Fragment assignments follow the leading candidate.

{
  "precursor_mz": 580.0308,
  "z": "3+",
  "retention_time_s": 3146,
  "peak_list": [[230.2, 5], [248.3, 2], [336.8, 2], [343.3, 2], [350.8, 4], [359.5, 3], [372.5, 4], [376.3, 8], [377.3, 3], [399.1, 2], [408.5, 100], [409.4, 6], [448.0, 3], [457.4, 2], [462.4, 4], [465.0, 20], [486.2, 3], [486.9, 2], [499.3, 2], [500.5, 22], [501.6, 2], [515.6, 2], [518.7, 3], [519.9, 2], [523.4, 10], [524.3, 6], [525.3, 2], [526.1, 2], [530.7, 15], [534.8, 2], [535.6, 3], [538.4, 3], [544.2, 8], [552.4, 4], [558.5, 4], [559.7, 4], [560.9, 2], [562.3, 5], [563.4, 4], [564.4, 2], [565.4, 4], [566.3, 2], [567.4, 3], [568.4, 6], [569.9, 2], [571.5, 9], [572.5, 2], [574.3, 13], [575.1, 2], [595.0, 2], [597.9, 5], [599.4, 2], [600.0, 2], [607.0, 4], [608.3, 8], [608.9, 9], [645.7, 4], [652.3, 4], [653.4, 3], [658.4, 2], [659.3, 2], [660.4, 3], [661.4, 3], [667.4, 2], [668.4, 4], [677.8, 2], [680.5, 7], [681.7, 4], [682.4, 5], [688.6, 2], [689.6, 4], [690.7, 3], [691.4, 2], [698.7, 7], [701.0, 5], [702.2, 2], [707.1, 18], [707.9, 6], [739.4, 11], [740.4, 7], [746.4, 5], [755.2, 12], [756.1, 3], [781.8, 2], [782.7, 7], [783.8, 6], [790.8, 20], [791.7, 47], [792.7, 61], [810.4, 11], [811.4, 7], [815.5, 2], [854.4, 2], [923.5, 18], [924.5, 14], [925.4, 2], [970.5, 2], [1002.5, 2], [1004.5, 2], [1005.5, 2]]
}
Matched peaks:
y1: 376.3
y2: 523.4
y3: 652.3
y4: 739.4
y5: 810.4
y6: 923.5
b3: 815.5
b3++: 408.5
b4++: 465.0
b5++: 500.5
b6++: 544.2
b7++: 608.3
p-H2O+++: 574.3
y1 isotope: 377.3
y4 isotope: 740.4
y5 isotope: 811.4
Peptide: [TMT6plex]-LK[TMT6plex]DIASEFK[TMT6plex] (secure, 99%)
Mods: a TMT 6/10/11-plex tag on the N-terminus, a TMT 6/10/11-plex tag on K2 and a TMT 6/10/11-plex tag on K9
Calculated mass: 1737.0645 Da
Precursor error: +3.5 ppm
Observed mass: 1737.071 Da

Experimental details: The biological source of the sample is Mus musculus. The digestion used trypsin. Instrument and fragmentation method: LTQ Orbitrap Velos, CID. Fragment m/z values are accurate only to about 0.5.